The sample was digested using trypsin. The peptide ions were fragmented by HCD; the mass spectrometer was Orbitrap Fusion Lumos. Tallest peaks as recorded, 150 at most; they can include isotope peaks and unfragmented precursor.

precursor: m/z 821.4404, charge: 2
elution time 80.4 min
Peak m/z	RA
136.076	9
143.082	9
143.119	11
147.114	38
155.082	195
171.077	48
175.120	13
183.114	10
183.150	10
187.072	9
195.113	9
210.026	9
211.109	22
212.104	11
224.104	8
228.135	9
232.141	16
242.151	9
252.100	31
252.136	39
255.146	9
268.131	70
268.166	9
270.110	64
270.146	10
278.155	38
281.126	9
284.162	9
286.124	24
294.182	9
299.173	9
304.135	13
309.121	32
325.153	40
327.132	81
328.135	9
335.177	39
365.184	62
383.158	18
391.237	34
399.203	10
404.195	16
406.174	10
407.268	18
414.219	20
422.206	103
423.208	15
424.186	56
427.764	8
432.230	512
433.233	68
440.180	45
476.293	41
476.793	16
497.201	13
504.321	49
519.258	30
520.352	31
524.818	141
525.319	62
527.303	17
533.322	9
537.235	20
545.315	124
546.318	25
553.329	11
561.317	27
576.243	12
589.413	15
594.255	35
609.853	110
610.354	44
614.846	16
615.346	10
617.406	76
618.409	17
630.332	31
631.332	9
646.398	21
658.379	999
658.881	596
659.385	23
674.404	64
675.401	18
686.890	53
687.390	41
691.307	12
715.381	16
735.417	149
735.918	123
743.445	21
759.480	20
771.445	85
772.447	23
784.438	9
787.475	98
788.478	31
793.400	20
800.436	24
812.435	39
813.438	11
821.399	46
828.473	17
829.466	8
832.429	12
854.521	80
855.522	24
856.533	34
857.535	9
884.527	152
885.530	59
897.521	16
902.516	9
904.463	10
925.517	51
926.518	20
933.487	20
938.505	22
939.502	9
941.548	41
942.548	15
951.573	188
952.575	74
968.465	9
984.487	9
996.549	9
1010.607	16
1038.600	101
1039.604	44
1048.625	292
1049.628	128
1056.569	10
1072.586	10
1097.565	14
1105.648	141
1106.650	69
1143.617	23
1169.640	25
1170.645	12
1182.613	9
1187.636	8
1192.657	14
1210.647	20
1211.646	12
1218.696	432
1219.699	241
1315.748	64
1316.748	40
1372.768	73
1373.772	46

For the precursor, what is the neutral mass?
1640.866 Da, where the mass equals 2 times (m/z − 1.00728).

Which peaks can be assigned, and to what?
147.114 y1 | 278.155 y2 | 335.177 y3 | 432.230 y4 | 545.315 y5 | 854.521 y8 | 427.764 y8^2 | 951.573 y9 | 476.293 y9^2 | 1048.625 y10 | 524.818 y10^2 | 1105.648 y11 | 553.329 y11^2 | 1218.696 y12 | 609.853 y12^2 | 1315.748 y13 | 658.379 y13^2 | 1372.768 y14 | 686.890 y14^2 | 735.417 y15^2 | 270.110 b3 | 327.132 b4 | 424.186 b5 | 537.235 b6 | 594.255 b7 | 691.307 b8 | 984.487 b11 | 1097.565 b12 | 1210.647 b13 | 414.219 y4-18 | 252.100 b3-18 | 309.121 b4-18 | 406.174 b5-18 | 576.243 b7-18 | 812.435 prec-18^2 | 143.082 int. P[Oxidation]G-28 | 155.082 int. PG | 171.077 int. P[Oxidation]G | 183.114 int. PP[Oxidation]-28 | 195.113 int. PP | 211.109 int. PP[Oxidation] | 252.136 int. PGP | 268.131 int. GPP[Oxidation] | 268.166 int. LPG | 286.124 int. PGM | 294.182 int. PPV | 325.153 int. GPP[Oxidation]G | 365.184 int. PGPP[Oxidation] | 391.237 int. PPPV | 407.268 int. PPVI | 422.206 int. PGPP[Oxidation]G | 504.321 int. PPPVI | 519.258 int. PGPP[Oxidation]GP | 520.352 int. PPVIL | 617.406 int. PPPVIL | 328.135 b4 13C | 423.208 int. PGPP[Oxidation]G 13C | 433.233 y4 13C | 476.793 y9^2 13C | 525.319 y10^2 13C | 546.318 y5 13C | 610.354 y12^2 13C | 618.409 int. PPPVIL 13C | 658.881 y13^2 13C | 659.385 y13^2 13C2 | 687.390 y14^2 13C | 735.918 y15^2 13C | 855.522 y8 13C | 952.575 y9 13C | 1049.628 y10 13C | 1106.650 y11 13C | 1211.646 b13 13C | 1219.699 y12 13C | 1316.748 y13 13C | 1373.772 y14 13C

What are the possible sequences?
GDPGPP[Oxidation]GPPPVILPGMK (90%)

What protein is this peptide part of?
Collagen alpha-2(IV) chain (COL4A2, P08572), residues 971 to 987.

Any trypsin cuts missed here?
It has none.

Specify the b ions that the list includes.
b3, b4, b5, b6, b7, b8, b11, b12 and b13.

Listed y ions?
y1, y2, y3, y4, y5, y8, y9, y10, y11, y12, y13, y14 and y15.